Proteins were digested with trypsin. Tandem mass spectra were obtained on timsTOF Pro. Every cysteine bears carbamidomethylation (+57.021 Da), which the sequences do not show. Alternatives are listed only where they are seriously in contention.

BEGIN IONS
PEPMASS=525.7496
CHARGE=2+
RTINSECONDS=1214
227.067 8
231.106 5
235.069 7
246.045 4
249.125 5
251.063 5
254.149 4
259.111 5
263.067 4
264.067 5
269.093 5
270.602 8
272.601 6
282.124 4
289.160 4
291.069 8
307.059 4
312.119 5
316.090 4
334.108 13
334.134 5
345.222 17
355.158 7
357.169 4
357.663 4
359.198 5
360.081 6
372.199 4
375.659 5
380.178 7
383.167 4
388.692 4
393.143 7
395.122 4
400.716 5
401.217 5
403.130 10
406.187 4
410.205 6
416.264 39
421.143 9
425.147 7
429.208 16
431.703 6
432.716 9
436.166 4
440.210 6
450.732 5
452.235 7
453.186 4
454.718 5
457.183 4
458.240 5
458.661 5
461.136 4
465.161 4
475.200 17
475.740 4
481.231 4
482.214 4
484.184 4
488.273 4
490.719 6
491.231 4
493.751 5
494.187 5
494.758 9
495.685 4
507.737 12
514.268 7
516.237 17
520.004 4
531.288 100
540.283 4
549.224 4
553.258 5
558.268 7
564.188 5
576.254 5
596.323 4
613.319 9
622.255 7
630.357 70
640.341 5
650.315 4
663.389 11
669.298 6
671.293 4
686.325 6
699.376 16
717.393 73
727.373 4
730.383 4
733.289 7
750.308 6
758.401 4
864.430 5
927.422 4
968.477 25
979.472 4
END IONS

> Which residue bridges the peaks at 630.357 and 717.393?
Delta = 87.036; match: serine (S) (residue mass 87.032).

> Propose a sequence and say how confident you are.
ADM(+15.99)SVDAGLR
Certainty: 99%

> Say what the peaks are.
y5 = 531.288, y7 = 717.393, y6 = 630.357, y4 = 416.264, y3 = 345.222, y7-H2O = 699.376, b3 = 334.108, b4-H2O = 403.130, y8(2+) = 432.716, y6-NH3 = 613.319, b4 = 421.143, y5-NH3 = 514.268, a4 = 393.143, y8 = 864.430, y7(2+) = 359.198, p-CH4SO(2+) = 493.751, y8-CH4SO(2+) = 400.716, y9-H2O(2+) = 481.231, b3-H2O = 316.090

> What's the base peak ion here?
Ion y5 is the peak at m/z 531.288: the last 5 residues (DAGLR), charge 1+.

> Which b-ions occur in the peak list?
b3 and b4.